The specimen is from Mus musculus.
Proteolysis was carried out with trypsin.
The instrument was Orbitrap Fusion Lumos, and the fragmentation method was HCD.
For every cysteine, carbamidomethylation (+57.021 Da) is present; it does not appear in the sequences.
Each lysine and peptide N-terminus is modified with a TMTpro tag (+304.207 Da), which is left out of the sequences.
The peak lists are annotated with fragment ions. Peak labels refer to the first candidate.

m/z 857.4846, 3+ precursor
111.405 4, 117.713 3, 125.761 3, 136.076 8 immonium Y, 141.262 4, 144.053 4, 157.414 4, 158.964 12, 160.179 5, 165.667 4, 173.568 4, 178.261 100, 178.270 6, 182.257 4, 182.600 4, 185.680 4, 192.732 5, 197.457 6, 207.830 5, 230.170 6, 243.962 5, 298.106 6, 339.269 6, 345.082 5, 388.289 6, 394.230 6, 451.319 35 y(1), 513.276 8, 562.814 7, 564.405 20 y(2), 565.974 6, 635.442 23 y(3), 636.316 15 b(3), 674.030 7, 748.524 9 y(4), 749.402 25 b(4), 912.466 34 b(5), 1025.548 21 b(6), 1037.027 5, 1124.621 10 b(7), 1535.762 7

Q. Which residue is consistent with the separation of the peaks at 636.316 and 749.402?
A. Gap of 113.086 observed, consistent with residue mass 113.084 for leucine or isoleucine (L/I).

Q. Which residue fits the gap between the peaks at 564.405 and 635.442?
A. Observed difference: 71.037. Matching residue: alanine (A). Residue mass: 71.037.

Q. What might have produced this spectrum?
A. ESDIYIVANEAGQQLALK - very high, 99%

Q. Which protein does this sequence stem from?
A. Serine/threonine-protein kinase RIO2 (Riok2, Q9CQS5), residues 106 to 123.

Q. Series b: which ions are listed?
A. b3, b4, b5, b6 and b7.